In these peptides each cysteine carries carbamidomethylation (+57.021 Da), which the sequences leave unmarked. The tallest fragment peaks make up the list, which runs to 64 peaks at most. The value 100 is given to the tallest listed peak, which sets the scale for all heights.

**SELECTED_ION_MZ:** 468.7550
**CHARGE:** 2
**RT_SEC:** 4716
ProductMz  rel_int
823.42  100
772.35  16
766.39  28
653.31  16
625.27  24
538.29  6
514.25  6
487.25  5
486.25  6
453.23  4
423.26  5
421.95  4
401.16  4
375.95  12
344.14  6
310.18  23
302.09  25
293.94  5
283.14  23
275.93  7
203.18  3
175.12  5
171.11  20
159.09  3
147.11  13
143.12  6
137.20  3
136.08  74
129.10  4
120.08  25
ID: IGLDDLYK (confident, 99%)
Mods: none
Calculated monoisotopic mass: 935.4964 Da
Precursor error: -1.0 ppm
Intensity explained: 66%
Protein: Transcriptional regulator (BSQ49_00880, A0A3Q8CWW5)
Species: Liquorilactobacillus hordei
Peaks accounted for:
147.11 y1 +K
310.18 y2 +Y
423.26 y3 +L
538.29 y4 +D
653.31 y5 +D
766.39 y6 +L
823.42 y7 +G
171.11 b2 +IG
514.25 b5 +LDD
129.10 y1-H2O
143.12 a2
486.25 a5
344.14 LDD internal
401.16 GLDD internal
136.08 immonium Y

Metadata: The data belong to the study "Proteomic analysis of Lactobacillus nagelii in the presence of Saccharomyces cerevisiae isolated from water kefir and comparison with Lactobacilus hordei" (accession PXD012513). Label-free proteomics of water kefir lactic acid bacteria (Lactobacillus nagelii and Lactobacillus hordei) grown alone or in co-culture with Saccharomyces cerevisiae, to predict metabolic exchange between bacteria and yeast. Cultures were grown in water kefir medium for 10 h in triplicate; this dataset holds a single-culture L. hordei run. Experimental condition: organism: Liquorilactobacillus hordei; strain: TMW 1.1822; material: whole culture cells; treatment: none (single culture); time: 10 hour; medium: water kefir medium. Proteolysis: trypsin. The instrument was Q Exactive HF, and the fragmentation method was HCD.